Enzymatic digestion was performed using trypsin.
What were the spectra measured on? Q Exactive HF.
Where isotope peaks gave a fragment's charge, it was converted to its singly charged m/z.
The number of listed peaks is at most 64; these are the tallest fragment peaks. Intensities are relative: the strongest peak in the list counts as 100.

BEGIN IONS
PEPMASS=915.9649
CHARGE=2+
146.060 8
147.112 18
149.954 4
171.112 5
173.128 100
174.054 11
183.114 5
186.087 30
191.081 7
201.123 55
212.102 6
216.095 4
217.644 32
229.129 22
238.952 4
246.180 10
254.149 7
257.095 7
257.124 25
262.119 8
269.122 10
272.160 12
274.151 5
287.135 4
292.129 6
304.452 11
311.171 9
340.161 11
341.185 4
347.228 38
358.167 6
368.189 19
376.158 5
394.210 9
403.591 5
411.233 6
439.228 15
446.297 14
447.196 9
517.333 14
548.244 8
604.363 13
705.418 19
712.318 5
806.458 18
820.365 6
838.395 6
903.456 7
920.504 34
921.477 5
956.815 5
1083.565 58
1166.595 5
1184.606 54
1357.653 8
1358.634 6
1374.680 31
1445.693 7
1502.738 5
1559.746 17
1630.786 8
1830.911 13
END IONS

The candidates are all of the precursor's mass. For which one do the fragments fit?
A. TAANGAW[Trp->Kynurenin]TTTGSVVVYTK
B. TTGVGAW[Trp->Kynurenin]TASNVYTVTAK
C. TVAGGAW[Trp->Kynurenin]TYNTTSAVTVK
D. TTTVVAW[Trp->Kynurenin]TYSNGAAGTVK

Answer: C (TVAGGAW[Trp->Kynurenin]TYNTTSAVTVK).

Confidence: strong
Fragment assignments:
y1+: 147.112
internal VA: 171.112
a2+: 173.128
b2-H2O+: 183.114
internal AGG: 186.087
b2+: 201.123
internal NT: 216.095
y2+: 246.180
b3-H2O+: 254.149
internal AGGA: 257.124
internal AW[Trp->Kynurenin]: 262.119
b3+: 272.160
internal W[Trp->Kynurenin]T: 292.129
b4-H2O+: 311.171
y3+: 347.228
b5-H2O+: 368.189
internal GGAW[Trp->Kynurenin]: 376.158
b6-H2O+: 439.228
y4+: 446.297
y5+: 517.333
y6+: 604.363
y7+: 705.418
y8+: 806.458
y9+: 920.504
y10+: 1083.565
y11-H2O+: 1166.595
y11+: 1184.606
y12-NH3+: 1357.653
y12+: 1374.680
y14+: 1502.738
y15+: 1559.746
y16+: 1630.786
prec+: 1830.911